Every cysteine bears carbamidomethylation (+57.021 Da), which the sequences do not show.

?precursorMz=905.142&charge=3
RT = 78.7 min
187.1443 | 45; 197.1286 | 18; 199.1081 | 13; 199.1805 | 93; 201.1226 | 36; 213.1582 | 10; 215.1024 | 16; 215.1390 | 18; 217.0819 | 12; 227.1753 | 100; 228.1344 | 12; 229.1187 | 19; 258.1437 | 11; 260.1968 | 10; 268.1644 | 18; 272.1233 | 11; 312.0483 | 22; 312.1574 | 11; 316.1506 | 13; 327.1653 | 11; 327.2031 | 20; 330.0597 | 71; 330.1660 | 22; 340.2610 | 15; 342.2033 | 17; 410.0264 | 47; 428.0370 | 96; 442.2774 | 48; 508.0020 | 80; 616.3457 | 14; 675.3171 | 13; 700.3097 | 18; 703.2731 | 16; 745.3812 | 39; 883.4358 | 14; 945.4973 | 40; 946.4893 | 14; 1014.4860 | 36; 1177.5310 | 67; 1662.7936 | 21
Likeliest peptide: LLILDVDGVLSDGLIYMGNHGEELK - 90%
Modified residues: none
Chemical formula: C121H197N29O39S
Theoretical neutral mass: 2712.4044 Da
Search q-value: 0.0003
Observed mass: 2712.404 Da
Annotation: b2 (227.1753), a2 (199.1805), y10 (1177.5310), y9 (1014.4860), y15 (1662.7936), int ILD (342.2033), b3 (340.2610), y8 (883.4358), int LSD (316.1506), int VDG (272.1233), y2 (260.1968)

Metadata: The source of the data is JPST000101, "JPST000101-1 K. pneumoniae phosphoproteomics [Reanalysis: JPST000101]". Sample organism: Klebsiella pneumoniae. Sample conditions: extract: phosphopeptide enrichment. The enzyme used for digestion was trypsin. Measurements were performed with TripleTOF 5600 as the instrument.